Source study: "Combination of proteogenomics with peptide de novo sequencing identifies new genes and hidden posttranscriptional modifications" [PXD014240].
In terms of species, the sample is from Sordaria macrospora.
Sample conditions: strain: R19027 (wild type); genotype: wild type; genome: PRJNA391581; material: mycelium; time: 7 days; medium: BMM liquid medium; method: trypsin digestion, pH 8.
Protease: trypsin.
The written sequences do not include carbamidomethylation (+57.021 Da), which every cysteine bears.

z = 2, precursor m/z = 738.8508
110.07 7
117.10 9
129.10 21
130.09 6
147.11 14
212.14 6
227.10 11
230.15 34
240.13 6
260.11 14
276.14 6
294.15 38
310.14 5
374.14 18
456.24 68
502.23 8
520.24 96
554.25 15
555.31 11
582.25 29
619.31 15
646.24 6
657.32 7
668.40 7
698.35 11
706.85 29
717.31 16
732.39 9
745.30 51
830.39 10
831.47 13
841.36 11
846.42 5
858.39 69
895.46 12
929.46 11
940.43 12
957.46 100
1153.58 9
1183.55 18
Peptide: VCANHYIVPEM[+15.9949]K [0.99]
Error: -2.1 ppm; Intensity explained: 90%; Bond coverage: 7 of 11; Measured neutral mass: 1475.687 Da; Order not shown by the fragments: V1-C2, A3-H5, P9-E10
What each peak is: b8 957.46, y4 520.24, b7 858.39, y4-64 456.24, b6 745.30, y2 294.15, y2-64 230.15, p-64(2+) 706.85, b5 582.25, y1-18 129.10, b10 1183.55, internal PEM[+15.9949] 374.14, a6 717.31, a5 554.25, y5 619.31, y1 147.11, b2 260.11, b8-17 940.43, y7 895.46, internal PE 227.10, a8 929.46, y5-64 555.31, b7-17 841.36, y6 732.39, y4-18 502.23, y6-64 668.40, imm(H) 110.07, y1-17 130.09, y2-18 276.14